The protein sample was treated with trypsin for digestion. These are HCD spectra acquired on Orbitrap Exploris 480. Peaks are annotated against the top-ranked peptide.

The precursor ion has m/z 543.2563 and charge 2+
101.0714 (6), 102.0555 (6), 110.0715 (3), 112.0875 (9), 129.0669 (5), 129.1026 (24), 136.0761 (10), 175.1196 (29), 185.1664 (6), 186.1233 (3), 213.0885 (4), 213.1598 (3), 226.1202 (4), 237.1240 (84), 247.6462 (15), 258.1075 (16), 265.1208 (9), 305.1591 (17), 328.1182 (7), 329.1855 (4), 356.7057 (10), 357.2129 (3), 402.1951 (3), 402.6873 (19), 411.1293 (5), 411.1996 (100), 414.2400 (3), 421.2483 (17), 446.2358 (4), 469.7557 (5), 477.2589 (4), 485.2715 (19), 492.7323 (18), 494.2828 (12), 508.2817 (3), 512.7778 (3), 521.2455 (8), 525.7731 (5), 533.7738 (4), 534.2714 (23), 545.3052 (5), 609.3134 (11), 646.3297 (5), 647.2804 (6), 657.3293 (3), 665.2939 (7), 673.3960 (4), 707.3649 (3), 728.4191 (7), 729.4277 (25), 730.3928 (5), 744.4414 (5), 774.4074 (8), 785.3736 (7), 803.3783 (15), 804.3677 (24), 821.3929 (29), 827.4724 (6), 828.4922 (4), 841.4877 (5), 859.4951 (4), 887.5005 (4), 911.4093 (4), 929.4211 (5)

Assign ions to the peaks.
175.1196 → y1
494.2828 → y3
609.3134 → y4
305.1591 → y4^2+
821.3929 → y6
411.1996 → y6^2+
492.7323 → y7^2+
265.1208 → b2
477.2589 → y3-NH3
803.3783 → y6-H2O
804.3677 → y6-NH3
402.1951 → y6-H2O^2+
402.6873 → y6-NH3^2+
237.1240 → a2
213.0885 → internal PD
647.2804 → internal PDDYR
112.0875 → immonium R-NH3
136.0761 → immonium Y

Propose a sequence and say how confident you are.
TYPDDYRR, 95%